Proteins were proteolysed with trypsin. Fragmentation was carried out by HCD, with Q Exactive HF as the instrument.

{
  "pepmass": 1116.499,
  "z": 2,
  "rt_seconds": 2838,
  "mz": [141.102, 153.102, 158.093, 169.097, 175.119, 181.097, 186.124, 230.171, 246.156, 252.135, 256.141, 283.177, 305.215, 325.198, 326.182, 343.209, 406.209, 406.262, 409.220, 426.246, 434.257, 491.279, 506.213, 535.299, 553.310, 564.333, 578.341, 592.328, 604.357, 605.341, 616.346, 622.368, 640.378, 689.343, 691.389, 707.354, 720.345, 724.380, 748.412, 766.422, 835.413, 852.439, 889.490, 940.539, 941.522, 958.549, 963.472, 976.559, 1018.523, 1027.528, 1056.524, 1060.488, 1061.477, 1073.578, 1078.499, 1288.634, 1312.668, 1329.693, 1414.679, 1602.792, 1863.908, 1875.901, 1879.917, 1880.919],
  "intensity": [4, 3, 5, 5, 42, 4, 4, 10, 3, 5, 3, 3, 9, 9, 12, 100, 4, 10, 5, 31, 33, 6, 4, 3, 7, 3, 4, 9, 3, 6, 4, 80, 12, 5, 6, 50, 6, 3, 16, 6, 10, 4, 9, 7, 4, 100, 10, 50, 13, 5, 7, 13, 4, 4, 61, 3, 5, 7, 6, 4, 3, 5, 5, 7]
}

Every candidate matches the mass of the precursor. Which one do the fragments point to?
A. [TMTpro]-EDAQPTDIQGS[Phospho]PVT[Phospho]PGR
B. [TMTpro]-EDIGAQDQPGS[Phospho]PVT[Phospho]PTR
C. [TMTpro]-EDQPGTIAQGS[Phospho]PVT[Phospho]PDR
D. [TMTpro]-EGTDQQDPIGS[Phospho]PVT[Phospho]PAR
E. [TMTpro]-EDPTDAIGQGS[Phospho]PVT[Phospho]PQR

D. Number of matched b and y ions: 2 for A, 2 for B, 2 for C, 12 for D and 3 for E.

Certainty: 99%
Explained peaks:
y1 175.119
y2 246.156
y3 343.209
y6 720.345
b1 434.257
b2 491.279
b3 592.328
b4 707.354
b5 835.413
b6 963.472
b7 1078.499
b9 1288.634
y1-NH3 158.093
y3-H2O 325.198
y3-NH3 326.182
y4-H3PO4 426.246
y4-H2O 506.213
y6-H3PO4 622.368
y10-H3PO4 1056.524
b4-H2O 689.343
b7-H2O 1060.488
b7-NH3 1061.477
b11-H3PO4 1414.679
a1 406.262
a3 564.333
internal-PA-CO 141.102
internal-PA 169.097
tag ion 305.215